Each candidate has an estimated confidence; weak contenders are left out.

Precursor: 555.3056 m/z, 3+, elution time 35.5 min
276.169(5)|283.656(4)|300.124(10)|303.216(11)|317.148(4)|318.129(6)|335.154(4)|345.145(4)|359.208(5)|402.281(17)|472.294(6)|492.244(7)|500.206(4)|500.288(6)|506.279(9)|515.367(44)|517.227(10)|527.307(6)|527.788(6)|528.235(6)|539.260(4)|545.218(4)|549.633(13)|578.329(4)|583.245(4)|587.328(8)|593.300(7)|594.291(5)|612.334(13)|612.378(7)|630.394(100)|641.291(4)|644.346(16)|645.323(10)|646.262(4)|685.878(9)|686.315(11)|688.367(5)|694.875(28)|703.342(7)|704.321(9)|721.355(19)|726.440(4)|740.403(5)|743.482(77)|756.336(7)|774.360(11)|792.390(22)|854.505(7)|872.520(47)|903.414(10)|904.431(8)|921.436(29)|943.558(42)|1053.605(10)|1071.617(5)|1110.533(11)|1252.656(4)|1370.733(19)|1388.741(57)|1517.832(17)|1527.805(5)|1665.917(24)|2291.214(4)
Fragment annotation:
* 276.169 = b2
* 303.216 = y2
* 318.129 = internal-TDT
* 359.208 = b3-H2O
* 402.281 = y3
* 492.244 = b4
* 506.279 = y13^3
* 515.367 = y4
* 527.307 = y9-H2O^2
* 527.788 = y9-NH3^2
* 549.633 = p-NH3^3
* 578.329 = y10-NH3^2
* 593.300 = b5
* 612.378 = y5-H2O
* 630.394 = y5
* 644.346 = y11^2
* 685.878 = y12-H2O^2
* 694.875 = y12^2
* 703.342 = b6-H2O
* 704.321 = b6-NH3
* 721.355 = b6
* 726.440 = y6-NH3
* 743.482 = y6
* 792.390 = b7
* 854.505 = y7-H2O
* 872.520 = y7
* 903.414 = b8-H2O
* 921.436 = b8
* 943.558 = y8
* 1053.605 = y9-H2O
* 1071.617 = y9
* 1370.733 = y12-H2O
* 1388.741 = y12
Suggested sequence: FKTDTQAEIDLVKR (99%)
Mods: none; Chemical formula: C73H122N20O24; Calculated mass: 1662.8941 Da; Mass error: +0.5 ppm; Explained intensity: 74%; Backbone bonds with an ion: 12 of 13; Observed mass: 1662.895 Da; Residues the ladder does not order: K13-R14

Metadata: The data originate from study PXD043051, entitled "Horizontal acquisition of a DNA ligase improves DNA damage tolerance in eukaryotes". This one is from Adineta vaga. Conditions of this sample: material: whole animal soluble protein extract. Peptides were produced with trypsin as the protease. Measured on timsTOF Pro.